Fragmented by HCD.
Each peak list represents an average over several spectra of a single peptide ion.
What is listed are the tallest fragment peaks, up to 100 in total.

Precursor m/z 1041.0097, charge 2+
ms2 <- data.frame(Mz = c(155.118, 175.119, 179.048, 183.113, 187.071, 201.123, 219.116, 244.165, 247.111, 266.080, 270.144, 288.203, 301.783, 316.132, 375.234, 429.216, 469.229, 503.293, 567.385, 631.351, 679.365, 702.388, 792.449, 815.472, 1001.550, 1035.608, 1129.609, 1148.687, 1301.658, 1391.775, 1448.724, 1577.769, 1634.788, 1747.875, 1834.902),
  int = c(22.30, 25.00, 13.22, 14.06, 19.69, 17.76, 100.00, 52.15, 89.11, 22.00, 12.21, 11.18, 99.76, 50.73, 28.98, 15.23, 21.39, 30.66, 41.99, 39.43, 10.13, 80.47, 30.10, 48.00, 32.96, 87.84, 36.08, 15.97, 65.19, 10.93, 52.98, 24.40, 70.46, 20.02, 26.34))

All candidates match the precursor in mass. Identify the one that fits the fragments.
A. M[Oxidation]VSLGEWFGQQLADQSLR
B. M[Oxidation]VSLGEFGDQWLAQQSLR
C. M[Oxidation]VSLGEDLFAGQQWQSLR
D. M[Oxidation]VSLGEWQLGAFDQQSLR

Answer: B (M[Oxidation]VSLGEFGDQWLAQQSLR).

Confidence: almost certain, 99%
Ions assigned:
175.119: y1
183.113: b2-CH4SO
187.071: internal GE
201.123: internal SL
219.116: a2
247.111: b2
270.144: b3-CH4SO
288.203: y2
316.132: b3-H2O
375.234: y3
429.216: b4-H2O
503.293: y4
631.351: y5
702.388: y6
815.472: y7
1001.550: y8
1129.609: y9
1301.658: y11
1448.724: y12
1577.769: y13
1634.788: y14
1747.875: y15
1834.902: y16